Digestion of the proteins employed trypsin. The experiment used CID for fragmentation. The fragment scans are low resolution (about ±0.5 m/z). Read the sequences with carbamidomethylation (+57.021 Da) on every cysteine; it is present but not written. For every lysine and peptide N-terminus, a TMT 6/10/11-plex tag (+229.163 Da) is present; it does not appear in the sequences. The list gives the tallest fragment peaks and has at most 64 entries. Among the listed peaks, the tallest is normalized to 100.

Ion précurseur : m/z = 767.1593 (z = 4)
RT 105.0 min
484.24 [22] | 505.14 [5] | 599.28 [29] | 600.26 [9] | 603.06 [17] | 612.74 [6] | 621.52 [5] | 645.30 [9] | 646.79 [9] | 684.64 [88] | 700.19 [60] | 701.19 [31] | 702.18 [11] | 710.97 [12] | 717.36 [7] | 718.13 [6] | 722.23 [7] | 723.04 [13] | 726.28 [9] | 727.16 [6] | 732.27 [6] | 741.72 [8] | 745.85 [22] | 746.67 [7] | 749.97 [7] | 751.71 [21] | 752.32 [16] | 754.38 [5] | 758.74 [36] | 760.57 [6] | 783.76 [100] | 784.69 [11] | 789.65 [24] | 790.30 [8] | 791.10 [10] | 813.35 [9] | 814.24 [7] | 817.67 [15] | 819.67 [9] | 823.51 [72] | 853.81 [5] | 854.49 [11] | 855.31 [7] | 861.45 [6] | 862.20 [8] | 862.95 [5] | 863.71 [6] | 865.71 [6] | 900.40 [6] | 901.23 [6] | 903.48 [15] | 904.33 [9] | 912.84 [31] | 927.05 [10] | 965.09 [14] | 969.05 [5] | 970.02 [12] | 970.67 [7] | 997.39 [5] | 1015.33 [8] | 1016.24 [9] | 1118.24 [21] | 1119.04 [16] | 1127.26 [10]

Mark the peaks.
y4 at 484.24, y5 +D at 599.28, y6 +T at 700.19, y7 +I at 813.35, y8 +S at 900.40, y9 +D at 1015.33, b10++ at 726.28, b11++ +E at 791.10, b12++ +G at 819.67, b13++ +S at 862.95, b14++ +V at 912.84, b18++ at 1127.26, y9-H2O at 997.39, b14-H2O++ at 903.48, b18-H2O++ at 1118.24, y5 13C at 600.26, y6 13C at 701.19

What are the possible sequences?
ALNVFHYLTYEGSVNLDSITDPVLR (secure, 99%)

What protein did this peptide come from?
Neurobeachin (Nbea, Q9EPN1), residues 2504 to 2528.